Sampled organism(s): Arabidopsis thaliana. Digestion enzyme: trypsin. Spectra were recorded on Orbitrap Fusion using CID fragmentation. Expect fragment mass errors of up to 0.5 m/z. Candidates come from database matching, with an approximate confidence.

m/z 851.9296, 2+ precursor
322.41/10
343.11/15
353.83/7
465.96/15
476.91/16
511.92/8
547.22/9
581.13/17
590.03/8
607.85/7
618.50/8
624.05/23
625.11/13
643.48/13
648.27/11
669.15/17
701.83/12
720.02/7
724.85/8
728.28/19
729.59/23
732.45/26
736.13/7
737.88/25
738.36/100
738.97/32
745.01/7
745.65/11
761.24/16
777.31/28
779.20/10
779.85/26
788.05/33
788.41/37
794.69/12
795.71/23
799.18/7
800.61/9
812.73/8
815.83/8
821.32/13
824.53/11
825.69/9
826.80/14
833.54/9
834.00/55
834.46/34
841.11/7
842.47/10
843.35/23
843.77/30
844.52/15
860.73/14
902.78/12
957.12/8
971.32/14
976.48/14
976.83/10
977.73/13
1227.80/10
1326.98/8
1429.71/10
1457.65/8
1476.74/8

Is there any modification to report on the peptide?
No, none.

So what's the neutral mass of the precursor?
M = (m/z − 1.00728) × 2 = 1701.845 Da.

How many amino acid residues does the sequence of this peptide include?
Its length is 14 residues.

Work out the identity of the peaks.
b3 at 343.11, y6 at 728.28, b6 at 732.45, y12++ at 738.36, b7-H2O at 842.47, y8 at 971.32, y12-H2O at 1457.65

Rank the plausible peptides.
ARDLLYKDHNSDQK (confident)

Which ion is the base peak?
Peak m/z 738.36 -> y12++: the last 12 residues (DLLYKDHNSDQK), charge 2+.

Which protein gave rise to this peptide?
Mitochondrial outer membrane protein porin 1 (VDAC1, Q9SRH5), residues 15 to 28; the same sequence is also encoded elsewhere (other genes: 1).